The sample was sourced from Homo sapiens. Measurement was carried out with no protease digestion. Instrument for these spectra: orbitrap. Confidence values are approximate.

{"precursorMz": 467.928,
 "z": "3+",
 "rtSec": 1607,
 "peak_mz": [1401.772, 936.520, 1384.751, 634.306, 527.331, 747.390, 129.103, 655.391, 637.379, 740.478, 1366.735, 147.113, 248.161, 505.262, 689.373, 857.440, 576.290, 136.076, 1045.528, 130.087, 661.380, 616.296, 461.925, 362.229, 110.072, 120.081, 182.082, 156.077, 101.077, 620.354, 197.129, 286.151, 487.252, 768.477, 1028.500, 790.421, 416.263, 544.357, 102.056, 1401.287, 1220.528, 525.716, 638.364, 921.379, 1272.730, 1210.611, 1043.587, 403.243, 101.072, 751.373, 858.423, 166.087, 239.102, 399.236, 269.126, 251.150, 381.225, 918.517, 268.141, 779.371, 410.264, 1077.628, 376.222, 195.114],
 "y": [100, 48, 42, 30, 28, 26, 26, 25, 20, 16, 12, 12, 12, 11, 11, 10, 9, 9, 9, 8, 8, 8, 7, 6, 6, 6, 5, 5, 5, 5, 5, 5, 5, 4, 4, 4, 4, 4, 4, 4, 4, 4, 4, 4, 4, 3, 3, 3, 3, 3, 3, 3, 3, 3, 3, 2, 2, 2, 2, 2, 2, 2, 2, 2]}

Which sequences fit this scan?
ERLKQIEEQTK (confidence 99%)

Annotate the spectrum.
immonium Q (101.072); a1 (102.056); y1-H2O (129.103); y1-NH3 (130.087); y1 (147.113); y2 (248.161); b2-H2O (268.141); b2-NH3 (269.126); b2 (286.151); y3 (376.222); b3-H2O (381.225); b3 (399.236); precursor-H2O^3 (461.925); y4-H2O (487.252); y4 (505.262); b4 (527.331); y5-H2O (616.296); y5 (634.306); b5-H2O (637.379); b5-NH3 (638.364); b5 (655.391); a6 (740.478); y6 (747.390); b6 (768.477); y7-H2O (857.440); y7-NH3 (858.423); y10 (1272.730); precursor (1401.772)

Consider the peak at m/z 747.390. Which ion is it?
The ion y6 gives the peak at m/z 747.390; it corresponds to the last 6 residues (IEEQTK), charge 1+.

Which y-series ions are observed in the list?
y1, y2, y3, y4, y5, y6 and y10.

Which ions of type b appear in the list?
b2, b3, b4, b5 and b6.